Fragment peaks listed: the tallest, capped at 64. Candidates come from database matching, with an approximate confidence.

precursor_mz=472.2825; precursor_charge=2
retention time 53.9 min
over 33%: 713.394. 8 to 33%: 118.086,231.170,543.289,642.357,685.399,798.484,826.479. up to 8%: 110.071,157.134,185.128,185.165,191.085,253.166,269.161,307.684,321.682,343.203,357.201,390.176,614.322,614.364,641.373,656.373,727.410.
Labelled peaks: 118.086 y1 +V; 231.170 y2 +L; 543.289 b5; 642.357 b6 +V; 321.682 b6 2+; 713.394 b7 +A; 357.201 b7 2+; 826.479 b8 +L; 253.166 b2-NH3; 614.364 a6; 685.399 a7; 798.484 a8; 157.134 AL-CO internal; 185.128 AL internal
Likeliest peptide: IRSDAVALV
How sure: 99%
Formula: C41H74N12O13
Theoretical neutral mass: 942.5498 Da
Explained intensity: 91%
Bonds covered: 4 of 8
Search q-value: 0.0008
From protein: Peroxisomal acyl-coenzyme A oxidase 1 (ACOX1, Q15067)
Species: Homo sapiens

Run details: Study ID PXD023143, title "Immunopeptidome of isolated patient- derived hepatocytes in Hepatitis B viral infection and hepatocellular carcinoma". The material is from Homo sapiens. The sample: extract: HLA-I bound peptides (immunoprecipitation). Protease digestion: not performed. Instrument: Orbitrap Fusion Lumos; fragmentation: HCD.